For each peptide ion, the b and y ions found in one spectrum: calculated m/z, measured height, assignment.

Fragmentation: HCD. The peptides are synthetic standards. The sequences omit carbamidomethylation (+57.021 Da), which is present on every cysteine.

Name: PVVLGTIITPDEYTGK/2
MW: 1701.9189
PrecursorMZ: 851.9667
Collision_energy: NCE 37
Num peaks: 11
147.113 194 y1
197.128 999 b2
204.134 129 y2
296.197 449 b3
305.182 148 y3
468.245 83 y4
597.288 132 y5
809.368 505 y7
910.415 174 y8
1023.499 121 y9
1294.652 68 y12

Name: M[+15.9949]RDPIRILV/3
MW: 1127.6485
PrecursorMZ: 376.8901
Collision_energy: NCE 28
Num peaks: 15
118.086 270 y1
210.089 37 b3^2
231.170 39 y2
304.144 17 b2
355.750 19 y6^2
393.208 999 b6^2
419.171 348 b3
449.750 534 b7^2
491.314 21 y8^2
500.355 406 y4
506.292 471 b8^2
516.224 131 b4
613.440 69 y5
629.308 22 b5
710.492 54 y6

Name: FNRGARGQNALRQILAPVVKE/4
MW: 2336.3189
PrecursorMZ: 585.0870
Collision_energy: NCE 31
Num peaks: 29
148.060 55 y1
276.155 248 y2
286.176 7 y5^2
351.693 6 b6^2
375.224 37 y3
380.204 2 b7^2
418.220 3 b3
447.913 21 b12^3
490.599 8 b13^3
501.255 4 b9^2
528.294 19 b14^3
536.773 4 b10^2
565.989 26 b15^3
571.345 16 y5
589.668 193 b16^3
593.315 5 b11^2
621.702 3 y17^3
622.019 83 b17^3
640.709 11 y18^3
642.382 4 y6
655.041 719 b18^3
671.366 4 b12^2
688.064 999 b19^3
730.757 56 y20^3
730.763 56 b20^3
848.479 3 b15^2
883.998 9 b16^2
982.058 51 b18^2
1031.593 3 b19^2

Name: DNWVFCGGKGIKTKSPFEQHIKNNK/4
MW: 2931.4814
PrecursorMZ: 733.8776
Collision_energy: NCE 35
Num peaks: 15
147.113 999 y1
230.077 828 b2
261.156 269 y2
375.199 385 y3
416.156 566 b3
503.294 283 y4
616.378 230 y5
627.833 319 y10^2
671.349 261 y11^2
753.437 179 y6
757.739 174 y20^3
806.762 484 y21^3
881.495 165 y7
935.021 173 y16^2
1056.090 183 y19^2

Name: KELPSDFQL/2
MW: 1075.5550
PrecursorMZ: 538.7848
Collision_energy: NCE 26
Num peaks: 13
132.102 344 y1
258.145 55 b2
260.160 155 y2
371.229 807 b3
407.229 36 y3
409.208 146 b7^2
468.282 45 b4
473.237 88 b8^2
555.314 79 b5
670.341 999 b6
706.341 458 y6
817.409 700 b7
945.468 633 b8